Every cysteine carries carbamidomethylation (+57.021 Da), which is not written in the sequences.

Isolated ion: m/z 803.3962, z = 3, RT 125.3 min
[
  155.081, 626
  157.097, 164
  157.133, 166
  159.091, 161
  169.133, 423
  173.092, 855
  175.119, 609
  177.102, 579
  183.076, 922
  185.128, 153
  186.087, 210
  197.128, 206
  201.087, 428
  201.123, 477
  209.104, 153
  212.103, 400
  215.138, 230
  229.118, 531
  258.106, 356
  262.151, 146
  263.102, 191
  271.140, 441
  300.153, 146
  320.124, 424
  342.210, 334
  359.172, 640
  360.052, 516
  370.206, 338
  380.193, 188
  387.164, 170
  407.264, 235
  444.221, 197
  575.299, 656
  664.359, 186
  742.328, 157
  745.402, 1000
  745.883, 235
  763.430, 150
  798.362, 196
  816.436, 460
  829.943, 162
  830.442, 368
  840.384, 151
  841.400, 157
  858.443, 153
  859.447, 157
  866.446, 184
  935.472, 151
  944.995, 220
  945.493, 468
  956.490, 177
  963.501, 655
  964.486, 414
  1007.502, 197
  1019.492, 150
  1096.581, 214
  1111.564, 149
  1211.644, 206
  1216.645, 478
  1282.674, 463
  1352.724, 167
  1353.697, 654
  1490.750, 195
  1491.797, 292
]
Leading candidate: EAGFDGVEIHAAN[Deamidated]GYLVEQFLK [fairly high, 90%]
Calculated mass: 2407.1696 Da
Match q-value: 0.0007
Protein match: NADH-dependent flavin oxidoreductase, Oye family (SPO2615, Q5LQ81)
Precursor neutral mass: 2407.167 Da
Annotated peaks: {"a2": 173.092, "b2-H2O": 183.076, "b2": 201.087, "b3": 258.106, "int(GFD)": 320.124, "int(EIH)": 380.193, "b4-H2O": 387.164, "y3": 407.264, "y5": 664.359, "y13^2": 745.883, "y6": 763.430, "y15-NH3^2": 858.443, "y17^2": 944.995, "y17^2 13C": 945.493, "y10": 1211.644, "y11": 1282.674, "y12": 1353.697, "y13": 1490.750}

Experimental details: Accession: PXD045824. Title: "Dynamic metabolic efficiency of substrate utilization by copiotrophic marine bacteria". Species listed for the study: Alteromonas macleodii and Ruegeria pomeroyi DSS-3. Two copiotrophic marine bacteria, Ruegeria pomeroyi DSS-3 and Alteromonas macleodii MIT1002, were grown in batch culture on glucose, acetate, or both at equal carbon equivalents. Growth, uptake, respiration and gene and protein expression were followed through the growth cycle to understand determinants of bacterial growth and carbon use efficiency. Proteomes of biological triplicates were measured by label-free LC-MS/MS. Sample details: strain: DSS-3; material: cells; medium: acetate. Enzymatic digestion was performed using trypsin. Spectra were acquired on Orbitrap Fusion.